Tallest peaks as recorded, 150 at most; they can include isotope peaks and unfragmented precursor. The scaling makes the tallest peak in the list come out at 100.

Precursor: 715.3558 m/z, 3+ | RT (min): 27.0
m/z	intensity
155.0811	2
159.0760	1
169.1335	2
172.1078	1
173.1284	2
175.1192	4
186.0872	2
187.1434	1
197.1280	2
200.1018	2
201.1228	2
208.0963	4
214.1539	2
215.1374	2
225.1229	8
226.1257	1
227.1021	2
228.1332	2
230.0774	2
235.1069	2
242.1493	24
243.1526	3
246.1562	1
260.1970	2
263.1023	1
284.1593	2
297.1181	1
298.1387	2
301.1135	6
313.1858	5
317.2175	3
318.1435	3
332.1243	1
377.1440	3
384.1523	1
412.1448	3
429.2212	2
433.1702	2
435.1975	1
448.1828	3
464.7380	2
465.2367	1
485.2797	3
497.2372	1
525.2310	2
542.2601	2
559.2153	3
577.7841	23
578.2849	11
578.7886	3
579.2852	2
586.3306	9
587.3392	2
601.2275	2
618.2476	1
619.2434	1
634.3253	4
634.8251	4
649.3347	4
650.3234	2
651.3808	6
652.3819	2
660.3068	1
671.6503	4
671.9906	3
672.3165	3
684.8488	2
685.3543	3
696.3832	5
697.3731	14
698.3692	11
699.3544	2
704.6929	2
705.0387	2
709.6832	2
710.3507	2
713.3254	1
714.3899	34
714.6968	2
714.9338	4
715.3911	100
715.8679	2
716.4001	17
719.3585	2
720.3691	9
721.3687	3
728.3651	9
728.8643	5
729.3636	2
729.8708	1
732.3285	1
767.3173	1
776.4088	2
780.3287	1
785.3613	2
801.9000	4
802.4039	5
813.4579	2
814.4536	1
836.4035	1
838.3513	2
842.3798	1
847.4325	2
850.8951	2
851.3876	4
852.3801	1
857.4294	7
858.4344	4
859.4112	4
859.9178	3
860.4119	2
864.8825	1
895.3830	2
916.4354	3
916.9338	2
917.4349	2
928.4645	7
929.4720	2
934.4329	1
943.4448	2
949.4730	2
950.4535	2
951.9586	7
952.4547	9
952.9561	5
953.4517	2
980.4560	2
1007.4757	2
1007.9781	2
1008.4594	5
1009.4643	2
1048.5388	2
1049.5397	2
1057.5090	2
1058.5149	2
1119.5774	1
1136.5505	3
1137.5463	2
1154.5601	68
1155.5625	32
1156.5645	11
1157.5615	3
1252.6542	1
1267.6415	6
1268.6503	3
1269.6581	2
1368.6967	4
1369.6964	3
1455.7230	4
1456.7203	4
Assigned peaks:
int QA-CO 172.1078
int AN 186.0872
int TL-CO 187.1434
int TL-H2O 197.1280
int QA 200.1018
a2 214.1539
int TL 215.1374
b2-NH3 225.1229
b2-NH3 M+1 226.1257
int PE 227.1021
int ND 230.0774
int FS 235.1069
b2 242.1493
b2 M+1 243.1526
y2 260.1970
int DF 263.1023
int PEA 298.1387
int AND 301.1135
b3 313.1858
y3 317.2175
int NDF 377.1440
y8^2 429.2212
int PEAH 435.1975
int ANDF 448.1828
y9^2 464.7380
y9^2 M+1 465.2367
b5-NH3 525.2310
b5 542.2601
y11^2 577.7841
y11^2 M+1 578.2849
y11^2 M+2 578.7886
y11^2 M+3 579.2852
y12^2 634.3253
y12^2 M+1 634.8251
y6 649.3347
y13^2 684.8488
y13^2 M+1 685.3543
precursor-NH3^3 709.6832
y14-H2O^2 719.3585
y7 720.3691
y7 M+1 721.3687
y14^2 728.3651
y14^2 M+1 728.8643
y14^2 M+2 729.3636
y14^2 M+3 729.8708
y15^2 801.9000
y15^2 M+1 802.4039
y16-NH3^2 850.8951
y8 857.4294
y8 M+1 858.4344
y16^2 859.4112
y16^2 M+1 859.9178
y16^2 M+2 860.4119
y17^2 916.4354
y17^2 M+1 916.9338
y17^2 M+2 917.4349
y9 928.4645
y9 M+1 929.4720
y18-NH3^2 943.4448
y18^2 951.9586
y18^2 M+1 952.4547
y18^2 M+2 952.9561
y18^2 M+3 953.4517
y19-NH3^2 1007.4757
y19-NH3^2 M+1 1007.9781
y10 1057.5090
y10 M+1 1058.5149
y11-H2O 1136.5505
y11-H2O M+1 1137.5463
y11 1154.5601
y11 M+1 1155.5625
y11 M+2 1156.5645
y11 M+3 1157.5615
y12 1267.6415
y12 M+1 1268.6503
y12 M+2 1269.6581
y13 1368.6967
y13 M+1 1369.6964
y14 1455.7230
y14 M+1 1456.7203
Call: LQANDFSTLPEAHAC(cam)TAGLK, 0.99
PTMs: carbamidomethylation on C15; Calculated mass: 2143.0368 Da; Mass error: +4.1 ppm; Precursor neutral mass: 2143.046 Da; Order not fixed by the main ion series: L1-Q2, C15-A17, L19-K20

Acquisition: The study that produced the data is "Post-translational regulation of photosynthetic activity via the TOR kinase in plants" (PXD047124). Sample from Nicotiana benthamiana. The sample: material: leaf; treatment: vehicle (DMSO). The digesting enzyme was trypsin. MS instrument: Q Exactive | fragmentation: HCD.